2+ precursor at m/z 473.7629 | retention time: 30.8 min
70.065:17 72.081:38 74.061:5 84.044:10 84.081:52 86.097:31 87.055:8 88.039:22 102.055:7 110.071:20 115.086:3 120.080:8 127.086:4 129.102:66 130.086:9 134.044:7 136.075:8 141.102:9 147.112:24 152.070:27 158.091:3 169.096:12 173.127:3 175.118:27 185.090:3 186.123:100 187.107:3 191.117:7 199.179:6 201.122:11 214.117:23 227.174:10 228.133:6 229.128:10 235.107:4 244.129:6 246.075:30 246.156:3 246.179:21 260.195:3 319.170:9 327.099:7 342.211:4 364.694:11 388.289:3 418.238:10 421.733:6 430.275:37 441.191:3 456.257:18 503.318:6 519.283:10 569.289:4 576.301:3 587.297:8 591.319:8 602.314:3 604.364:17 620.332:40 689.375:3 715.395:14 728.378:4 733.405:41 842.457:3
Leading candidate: NVETDKLK
Reliability: 99%
Modified residues: none
Elemental formula: C40H71N11O15
Calculated mass: 945.5131 Da
Precursor error: -2.0 ppm
Intensity explained: 51%
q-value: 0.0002
Observed mass: 945.511 Da
Ions assigned: {"72.081": "immonium V", "74.061": "immonium T", "84.044": "immonium E-H2O", "84.081": "immonium K-NH3", "86.097": "immonium L/I", "87.055": "a1", "88.039": "immonium D", "102.055": "immonium E", "129.102": "y1-H2O", "130.086": "y1-NH3", "147.112": "y1", "186.123": "a2", "214.117": "b2", "260.195": "y2", "388.289": "y3", "503.318": "y4", "604.364": "y5", "715.395": "y6-H2O", "733.405": "y6"}

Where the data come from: In terms of species, the sample is from Saccharomyces cerevisiae. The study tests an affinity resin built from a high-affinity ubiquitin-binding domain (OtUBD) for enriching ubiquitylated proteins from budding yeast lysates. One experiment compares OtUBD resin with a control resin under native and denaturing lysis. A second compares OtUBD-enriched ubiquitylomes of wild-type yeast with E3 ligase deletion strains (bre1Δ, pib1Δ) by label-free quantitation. Recorded for this sample: material: whole cell lysate, affinity pulldown eluate; medium: YPD; time: mid-exponential phase. Digestion was done with trypsin. The peptides were measured on Q Exactive.